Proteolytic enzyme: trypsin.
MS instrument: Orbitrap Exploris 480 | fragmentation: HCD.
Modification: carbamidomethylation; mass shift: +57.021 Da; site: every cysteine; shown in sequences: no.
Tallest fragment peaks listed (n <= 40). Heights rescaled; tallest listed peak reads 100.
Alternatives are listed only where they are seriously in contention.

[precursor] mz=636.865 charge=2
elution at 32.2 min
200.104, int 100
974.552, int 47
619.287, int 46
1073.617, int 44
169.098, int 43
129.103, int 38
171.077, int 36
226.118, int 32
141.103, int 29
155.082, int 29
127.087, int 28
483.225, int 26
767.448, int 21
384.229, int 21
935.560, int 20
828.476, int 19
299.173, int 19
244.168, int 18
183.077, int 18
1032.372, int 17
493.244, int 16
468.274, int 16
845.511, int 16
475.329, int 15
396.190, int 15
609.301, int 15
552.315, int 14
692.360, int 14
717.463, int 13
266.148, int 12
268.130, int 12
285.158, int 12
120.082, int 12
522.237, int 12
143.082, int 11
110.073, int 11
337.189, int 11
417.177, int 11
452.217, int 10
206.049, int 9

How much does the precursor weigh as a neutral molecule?
Multiplying (m/z − 1.00728) by 2 gives a neutral mass of 1271.715 Da.

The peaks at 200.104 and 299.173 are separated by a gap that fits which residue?
The step is 99.069; valine (V) has residue mass 99.068 and matches it.

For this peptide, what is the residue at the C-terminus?
K = lysine.

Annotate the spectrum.
y4 at 475.329; y6 at 717.463; y7 at 845.511; y8 at 974.552; y9 at 1073.617; b2 at 200.104; b3 at 299.173; y1-18 at 129.103; y7-17 at 828.476; b2-17 at 183.077

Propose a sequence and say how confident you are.
- AQVEQELTKVK, confident, 99%

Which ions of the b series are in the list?
b2 and b3.

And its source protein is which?
SH3 domain-containing protein (A0A803TC99, Anolis carolinensis), residues 2006 to 2016; number of other genes with the same peptide: 3.